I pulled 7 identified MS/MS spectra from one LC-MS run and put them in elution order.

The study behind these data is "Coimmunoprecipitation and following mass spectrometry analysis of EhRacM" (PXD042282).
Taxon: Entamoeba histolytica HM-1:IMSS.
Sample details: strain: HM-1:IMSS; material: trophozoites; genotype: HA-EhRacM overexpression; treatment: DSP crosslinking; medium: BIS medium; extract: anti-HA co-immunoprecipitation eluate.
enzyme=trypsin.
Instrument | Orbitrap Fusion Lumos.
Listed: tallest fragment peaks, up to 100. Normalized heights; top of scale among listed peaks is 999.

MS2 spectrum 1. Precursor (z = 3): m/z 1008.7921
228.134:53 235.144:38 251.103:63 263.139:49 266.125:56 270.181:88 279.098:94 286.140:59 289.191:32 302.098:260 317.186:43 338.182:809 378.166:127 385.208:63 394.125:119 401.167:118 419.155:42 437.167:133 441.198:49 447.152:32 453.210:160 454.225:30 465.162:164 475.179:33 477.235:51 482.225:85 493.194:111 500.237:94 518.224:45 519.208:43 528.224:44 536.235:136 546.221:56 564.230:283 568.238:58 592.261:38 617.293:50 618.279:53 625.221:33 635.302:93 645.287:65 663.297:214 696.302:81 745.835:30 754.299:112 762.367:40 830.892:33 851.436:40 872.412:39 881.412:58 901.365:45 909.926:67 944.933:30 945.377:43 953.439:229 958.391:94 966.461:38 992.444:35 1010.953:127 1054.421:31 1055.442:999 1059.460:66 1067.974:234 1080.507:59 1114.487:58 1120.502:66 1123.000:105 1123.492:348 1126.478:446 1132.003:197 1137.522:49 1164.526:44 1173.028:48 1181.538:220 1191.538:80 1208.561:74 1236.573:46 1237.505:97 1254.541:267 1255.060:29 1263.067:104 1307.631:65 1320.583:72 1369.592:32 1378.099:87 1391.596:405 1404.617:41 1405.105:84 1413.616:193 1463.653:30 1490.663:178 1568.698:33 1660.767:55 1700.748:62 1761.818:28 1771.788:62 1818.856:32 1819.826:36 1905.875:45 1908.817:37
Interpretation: VVADDYVQNDSGTGIVHQAPGFGEDDYR (very high)
Interpreted peaks: 338.182 [y2]; 453.210 [y3]; 568.238 [y4]; 754.299 [y6]; 901.365 [y7]; 958.391 [y8]; 1055.442 [y9]; 528.224 [y9++]; 1126.478 [y10]; 1254.541 [y11]; 1391.596 [y12]; 696.302 [y12++]; 1490.663 [y13]; 745.835 [y13++]; 1660.767 [y15]; 830.892 [y15++]; 1761.818 [y16]; 881.412 [y16++]; 1818.856 [y17]; 909.926 [y17++]; 1905.875 [y18]; 953.439 [y18++]; 1010.953 [y19++]; 1067.974 [y20++]; 1132.003 [y21++]; 1181.538 [y22++]; 1263.067 [y23++]; 1320.583 [y24++]; 1378.099 [y25++]; 1413.616 [y26++]; 270.181 [b3]; 385.208 [b4]; 500.237 [b5]; 663.297 [b6]; 762.367 [b7]; 1237.505 [y11-NH3]; 944.933 [y18-NH3++]; 1059.460 [y20-NH3++]; 1123.000 [y21-H2O++]; 1123.492 [y21-NH3++]; 1173.028 [y22-NH3++]; 1369.592 [y25-NH3++]; 1405.105 [y26-NH3++]; 482.225 [b5-H2O]; 645.287 [b6-H2O]; 872.412 [b8-H2O]; 635.302 [a6]; 228.134 [VQ internal]; 235.144 [YV-CO internal]; 251.103 [DY-CO internal]; 263.139 [YV internal]; 266.125 [HQ internal]; 279.098 [DY internal]; 286.140 [VAD internal]; 302.098 [ADD internal]; 378.166 [DYV internal]; 394.125 [DDY internal]; 401.167 [VADD internal]; 465.162 [ADDY internal]; 493.194 [DDYV internal]

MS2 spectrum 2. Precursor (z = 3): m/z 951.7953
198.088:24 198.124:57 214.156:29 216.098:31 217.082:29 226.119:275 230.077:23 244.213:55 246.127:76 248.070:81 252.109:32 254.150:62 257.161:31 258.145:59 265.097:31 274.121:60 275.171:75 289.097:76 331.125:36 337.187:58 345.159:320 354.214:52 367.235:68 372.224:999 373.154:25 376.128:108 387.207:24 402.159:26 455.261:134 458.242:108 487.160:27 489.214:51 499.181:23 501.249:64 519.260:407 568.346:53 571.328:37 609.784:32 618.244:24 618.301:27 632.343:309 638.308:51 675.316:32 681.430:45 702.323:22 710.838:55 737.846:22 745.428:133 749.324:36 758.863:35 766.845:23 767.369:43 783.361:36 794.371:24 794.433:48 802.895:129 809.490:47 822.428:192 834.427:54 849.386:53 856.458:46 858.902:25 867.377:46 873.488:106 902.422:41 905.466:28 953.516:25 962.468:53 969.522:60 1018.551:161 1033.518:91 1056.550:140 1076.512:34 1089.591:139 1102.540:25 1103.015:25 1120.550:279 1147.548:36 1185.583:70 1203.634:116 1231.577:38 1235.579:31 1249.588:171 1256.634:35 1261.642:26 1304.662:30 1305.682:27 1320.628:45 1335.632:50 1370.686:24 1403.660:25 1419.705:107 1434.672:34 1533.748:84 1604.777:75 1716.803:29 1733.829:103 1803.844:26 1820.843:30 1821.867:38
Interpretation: AIC[Carbamidomethyl]ILNHPVANTDNAESC[Carbamidomethyl]QIIM[Oxidation]PQK (very high)
Interpreted peaks: 275.171 [y2]; 372.224 [y3]; 519.260 [y4]; 632.343 [y5]; 745.428 [y6]; 873.488 [y7]; 1033.518 [y8]; 1120.550 [y9]; 1249.588 [y10]; 1320.628 [y11]; 1434.672 [y12]; 345.159 [b3]; 458.242 [b4]; 571.328 [b5]; 822.428 [b7]; 1018.551 [b9]; 1089.591 [b10]; 1203.634 [b11]; 1419.705 [b13]; 1533.748 [b14]; 1604.777 [b15]; 802.895 [b15++]; 1733.829 [b16]; 257.161 [y2-H2O]; 258.145 [y2-NH3]; 354.214 [y3-H2O]; 455.261 [y4-CH4SO]; 501.249 [y4-H2O]; 568.346 [y5-CH4SO]; 681.430 [y6-CH4SO]; 809.490 [y7-CH4SO]; 856.458 [y7-NH3]; 969.522 [y8-CH4SO]; 1056.550 [y9-CH4SO]; 1102.540 [y9-H2O]; 1231.577 [y10-H2O]; 1256.634 [y11-CH4SO]; 766.845 [y13-NH3++]; 758.863 [b14-NH3++]; 1716.803 [b16-NH3]; 858.902 [b16-NH3++]; 1803.844 [b17-NH3]; 902.422 [b17-NH3++]; 1103.015 [b20-NH3++]; 794.433 [a7]; 198.088 [NT-H2O internal]; 198.124 [PQ-CO internal]; 216.098 [NT internal]; 217.082 [TD internal]; 226.119 [PQ internal]; 230.077 [DN internal]; 246.127 [IC[Carbamidomethyl]-CO internal]; 248.070 [SC[Carbamidomethyl] internal]; 252.109 [NH internal]; 274.121 [IC[Carbamidomethyl] internal]; 289.097 [C[Carbamidomethyl]Q internal]; 331.125 [NTD internal]; 373.154 [M[Oxidation]PQ internal]; 376.128 [SC[Carbamidomethyl]Q internal]; 387.207 [IC[Carbamidomethyl]I internal]; 402.159 [ANTD internal]; 489.214 [SC[Carbamidomethyl]QI internal]

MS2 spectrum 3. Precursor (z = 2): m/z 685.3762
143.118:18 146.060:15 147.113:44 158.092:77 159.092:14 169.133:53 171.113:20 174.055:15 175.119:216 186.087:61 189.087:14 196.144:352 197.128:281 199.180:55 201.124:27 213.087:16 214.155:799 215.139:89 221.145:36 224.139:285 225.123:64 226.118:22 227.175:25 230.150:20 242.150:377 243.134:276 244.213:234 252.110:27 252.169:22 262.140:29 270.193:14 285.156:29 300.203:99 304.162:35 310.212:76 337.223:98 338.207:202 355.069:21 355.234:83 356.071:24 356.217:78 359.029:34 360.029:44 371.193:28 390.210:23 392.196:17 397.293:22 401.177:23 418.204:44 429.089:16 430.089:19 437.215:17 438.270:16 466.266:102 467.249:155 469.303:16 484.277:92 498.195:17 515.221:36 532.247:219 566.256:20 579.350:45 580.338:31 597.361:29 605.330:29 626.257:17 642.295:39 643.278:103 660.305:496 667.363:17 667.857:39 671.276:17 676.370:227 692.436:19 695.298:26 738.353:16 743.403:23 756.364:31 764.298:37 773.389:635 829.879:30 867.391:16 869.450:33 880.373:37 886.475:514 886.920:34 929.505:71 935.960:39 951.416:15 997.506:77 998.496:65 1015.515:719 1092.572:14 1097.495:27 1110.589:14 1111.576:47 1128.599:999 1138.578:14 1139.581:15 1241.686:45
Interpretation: QIIELLQNNER (very high)
Interpreted peaks: 175.119 [y1]; 304.162 [y2]; 418.204 [y3]; 532.247 [y4]; 660.305 [y5]; 773.389 [y6]; 886.475 [y7]; 1015.515 [y8]; 1128.599 [y9]; 1241.686 [y10]; 242.150 [b2]; 355.234 [b3]; 484.277 [b4]; 597.361 [b5]; 158.092 [y1-NH3]; 401.177 [y3-NH3]; 515.221 [y4-NH3]; 642.295 [y5-H2O]; 643.278 [y5-NH3]; 756.364 [y6-NH3]; 869.450 [y7-NH3]; 997.506 [y8-H2O]; 998.496 [y8-NH3]; 1110.589 [y9-H2O]; 1111.576 [y9-NH3]; 224.139 [b2-H2O]; 225.123 [b2-NH3]; 337.223 [b3-H2O]; 338.207 [b3-NH3]; 466.266 [b4-H2O]; 467.249 [b4-NH3]; 579.350 [b5-H2O]; 580.338 [b5-NH3]; 692.436 [b6-H2O]; 214.155 [a2]; 676.370 [parent-H2O++]; 199.180 [II-CO internal]; 215.139 [IE-CO internal]; 227.175 [II internal]; 243.134 [IE internal]; 356.217 [IIE internal]; 469.303 [IIEL internal]

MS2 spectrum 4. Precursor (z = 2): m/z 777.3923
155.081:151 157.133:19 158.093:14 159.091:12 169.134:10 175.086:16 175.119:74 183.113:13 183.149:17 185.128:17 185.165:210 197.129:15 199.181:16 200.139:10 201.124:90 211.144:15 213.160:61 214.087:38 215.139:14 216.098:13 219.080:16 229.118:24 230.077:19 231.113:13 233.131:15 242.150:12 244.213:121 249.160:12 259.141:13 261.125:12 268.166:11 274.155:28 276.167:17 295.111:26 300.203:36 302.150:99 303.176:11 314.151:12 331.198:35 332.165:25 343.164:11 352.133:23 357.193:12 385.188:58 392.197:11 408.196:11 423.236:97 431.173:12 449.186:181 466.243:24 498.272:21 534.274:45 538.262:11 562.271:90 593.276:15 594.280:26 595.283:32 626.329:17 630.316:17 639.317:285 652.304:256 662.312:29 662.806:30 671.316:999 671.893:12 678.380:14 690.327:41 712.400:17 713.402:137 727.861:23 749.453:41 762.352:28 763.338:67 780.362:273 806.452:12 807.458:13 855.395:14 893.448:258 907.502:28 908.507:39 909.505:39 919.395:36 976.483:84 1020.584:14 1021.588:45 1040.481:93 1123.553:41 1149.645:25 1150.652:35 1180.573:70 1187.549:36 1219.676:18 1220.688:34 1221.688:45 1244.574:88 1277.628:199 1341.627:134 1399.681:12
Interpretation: VIPGFM[Oxidation]IQGGDFTR (very high)
Interpreted peaks: 175.119 [y1]; 276.167 [y2]; 423.236 [y3]; 538.262 [y4]; 595.283 [y5]; 652.304 [y6]; 780.362 [y7]; 893.448 [y8]; 1040.481 [y9]; 1187.549 [y10]; 594.280 [y10++]; 1244.574 [y11]; 1341.627 [y12]; 671.316 [y12++]; 727.861 [y13++]; 213.160 [b2]; 158.093 [y1-NH3]; 259.141 [y2-NH3]; 762.352 [y7-H2O]; 763.338 [y7-NH3]; 976.483 [y9-CH4SO]; 1123.553 [y10-CH4SO]; 1180.573 [y11-CH4SO]; 1277.628 [y12-CH4SO]; 639.317 [y12-CH4SO++]; 662.312 [y12-H2O++]; 662.806 [y12-NH3++]; 185.165 [a2]; 155.081 [PG internal]; 183.149 [IP-CO internal]; 211.144 [IP internal]; 230.077 [GGD internal]; 233.131 [M[Oxidation]I-CO internal]; 242.150 [IQ internal]; 261.125 [M[Oxidation]I internal]; 268.166 [IPG internal]; 295.111 [FM[Oxidation] internal]; 302.150 [PGF internal]; 352.133 [GFM[Oxidation] internal]; 408.196 [FM[Oxidation]I internal]; 449.186 [PGFM[Oxidation] internal]; 562.271 [PGFM[Oxidation]I internal]; 690.327 [PGFM[Oxidation]IQ internal]
Likely interfering peptide: IAM[Oxidation]AQLTNLLYQR/2 at m/z 775.92, with 185.128 [b2]; 303.176 [y2]; 332.165 [b3]; 466.243 [y3]; 806.452 [y6]; 907.502 [y7]; 1020.584 [y8]; 1219.676 [y10]

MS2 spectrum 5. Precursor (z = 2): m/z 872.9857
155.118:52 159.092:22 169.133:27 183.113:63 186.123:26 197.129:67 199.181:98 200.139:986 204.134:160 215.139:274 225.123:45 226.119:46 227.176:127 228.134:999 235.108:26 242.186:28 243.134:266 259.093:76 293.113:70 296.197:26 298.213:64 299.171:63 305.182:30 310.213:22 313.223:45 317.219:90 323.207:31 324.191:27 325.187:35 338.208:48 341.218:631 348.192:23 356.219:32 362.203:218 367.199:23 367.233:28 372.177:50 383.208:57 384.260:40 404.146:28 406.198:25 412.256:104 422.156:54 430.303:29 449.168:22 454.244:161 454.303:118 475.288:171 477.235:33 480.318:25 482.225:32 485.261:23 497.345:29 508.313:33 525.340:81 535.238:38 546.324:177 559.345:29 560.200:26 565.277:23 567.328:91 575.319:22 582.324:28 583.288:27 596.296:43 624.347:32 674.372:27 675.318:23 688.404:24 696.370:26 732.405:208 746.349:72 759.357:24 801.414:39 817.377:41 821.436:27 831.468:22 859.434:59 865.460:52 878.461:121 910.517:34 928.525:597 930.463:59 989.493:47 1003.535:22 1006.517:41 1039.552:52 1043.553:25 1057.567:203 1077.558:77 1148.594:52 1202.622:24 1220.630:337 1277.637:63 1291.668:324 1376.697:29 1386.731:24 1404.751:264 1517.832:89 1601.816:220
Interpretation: NIILAYEPVWAIGTGK (very high)
Interpreted peaks: 204.134 [y2]; 305.182 [y3]; 362.203 [y4]; 475.288 [y5]; 546.324 [y6]; 732.405 [y7]; 831.468 [y8]; 928.525 [y9]; 1057.567 [y10]; 1220.630 [y11]; 1291.668 [y12]; 1404.751 [y13]; 1517.832 [y14]; 228.134 [b2]; 341.218 [b3]; 454.303 [b4]; 525.340 [b5]; 688.404 [b6]; 186.123 [y2-H2O]; 910.517 [y9-H2O]; 1039.552 [y10-H2O]; 1202.622 [y11-H2O]; 1386.731 [y13-H2O]; 323.207 [b3-H2O]; 324.191 [b3-NH3]; 508.313 [b5-NH3]; 200.139 [a2]; 313.223 [a3]; 497.345 [a5]; 169.133 [PV-CO internal]; 197.129 [PV internal]; 199.181 [II-CO internal]; 227.176 [II internal]; 235.108 [AY internal]; 293.113 [YE internal]; 298.213 [ILA internal]; 348.192 [LAY internal]; 383.208 [PVW internal]; 454.244 [PVWA internal]; 477.235 [LAYE internal]; 567.328 [PVWAI internal]; 624.347 [PVWAIG internal]; 159.092 [immonium W]
Likely interfering peptide: ELIEEYLKPQVEAAQGFDEILGK/3 at m/z 873.79, with 243.134 [b2]; 317.219 [y3]; 356.219 [b3]; 430.303 [y4]; 485.261 [b4]; 559.345 [y5]; 674.372 [y6]; 821.436 [y7]; 878.461 [y8]; 1006.517 [y9]; 1077.558 [y10]; 1148.594 [y11]; 1277.637 [y12]; 1376.697 [y13]; 1601.816 [y15]

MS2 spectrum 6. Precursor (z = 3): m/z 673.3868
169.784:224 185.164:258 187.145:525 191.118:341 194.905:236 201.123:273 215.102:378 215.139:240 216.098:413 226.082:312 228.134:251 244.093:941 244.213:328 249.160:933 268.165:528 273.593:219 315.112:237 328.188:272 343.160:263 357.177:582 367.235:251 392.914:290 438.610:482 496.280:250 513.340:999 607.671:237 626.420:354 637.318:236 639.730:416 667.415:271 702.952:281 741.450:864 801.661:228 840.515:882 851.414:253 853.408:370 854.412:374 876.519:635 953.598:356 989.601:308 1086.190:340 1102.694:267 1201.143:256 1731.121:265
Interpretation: IYSSSVVDLTLVDLPGLVK (high)
Interpreted peaks: 513.340 [y5]; 626.420 [y6]; 741.450 [y7]; 840.515 [y8]; 953.598 [y9]; 637.318 [b6]; 851.414 [b8]; 249.160 [a2]; 268.165 [LPG internal]; 328.188 [VDL internal]; 367.235 [PGLV internal]

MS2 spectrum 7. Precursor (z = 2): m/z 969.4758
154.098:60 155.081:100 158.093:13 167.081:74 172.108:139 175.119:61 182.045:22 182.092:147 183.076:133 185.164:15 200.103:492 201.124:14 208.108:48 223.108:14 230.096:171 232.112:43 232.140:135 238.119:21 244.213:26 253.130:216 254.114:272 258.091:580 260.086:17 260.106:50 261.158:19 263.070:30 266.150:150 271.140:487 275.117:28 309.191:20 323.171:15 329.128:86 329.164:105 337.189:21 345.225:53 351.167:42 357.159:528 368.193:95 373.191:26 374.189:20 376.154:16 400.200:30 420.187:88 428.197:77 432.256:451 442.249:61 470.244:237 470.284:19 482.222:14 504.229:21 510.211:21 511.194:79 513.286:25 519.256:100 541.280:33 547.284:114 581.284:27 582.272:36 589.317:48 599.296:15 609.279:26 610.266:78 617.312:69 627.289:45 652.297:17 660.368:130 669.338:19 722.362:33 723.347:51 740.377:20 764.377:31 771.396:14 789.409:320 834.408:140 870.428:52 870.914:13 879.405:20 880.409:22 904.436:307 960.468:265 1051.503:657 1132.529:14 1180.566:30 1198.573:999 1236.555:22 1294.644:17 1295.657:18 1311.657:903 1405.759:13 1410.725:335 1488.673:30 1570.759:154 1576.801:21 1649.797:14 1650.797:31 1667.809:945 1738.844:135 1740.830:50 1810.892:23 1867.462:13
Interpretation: QAAPC[Carbamidomethyl]VLFFDELDSIGR (very high)
Interpreted peaks: 175.119 [y1]; 232.140 [y2]; 345.225 [y3]; 432.256 [y4]; 547.284 [y5]; 660.368 [y6]; 789.409 [y7]; 904.436 [y8]; 1051.503 [y9]; 1198.573 [y10]; 1311.657 [y11]; 1410.725 [y12]; 1570.759 [y13]; 1667.809 [y14]; 834.408 [y14++]; 1738.844 [y15]; 200.103 [b2]; 271.140 [b3]; 368.193 [b4]; 627.289 [b6]; 740.377 [b7]; 158.093 [y1-NH3]; 771.396 [y7-H2O]; 1180.566 [y10-H2O]; 1649.797 [y14-H2O]; 1650.797 [y14-NH3]; 182.092 [b2-H2O]; 183.076 [b2-NH3]; 253.130 [b3-H2O]; 254.114 [b3-NH3]; 351.167 [b4-NH3]; 510.211 [b5-H2O]; 511.194 [b5-NH3]; 609.279 [b6-H2O]; 610.266 [b6-NH3]; 722.362 [b7-H2O]; 723.347 [b7-NH3]; 1488.673 [b13-H2O]; 172.108 [a2]; 599.296 [a6]; 960.468 [parent-H2O++]; 201.124 [SI internal]; 230.096 [PC[Carbamidomethyl]-CO internal]; 232.112 [C[Carbamidomethyl]V-CO internal]; 258.091 [PC[Carbamidomethyl] internal]; 260.106 [C[Carbamidomethyl]V internal]; 261.158 [LF internal]; 329.128 [APC[Carbamidomethyl] internal]; 357.159 [PC[Carbamidomethyl]V internal]; 373.191 [C[Carbamidomethyl]VL internal]; 428.197 [APC[Carbamidomethyl]V internal]; 470.244 [PC[Carbamidomethyl]VL internal]; 617.312 [PC[Carbamidomethyl]VLF internal]; 764.377 [PC[Carbamidomethyl]VLFF internal]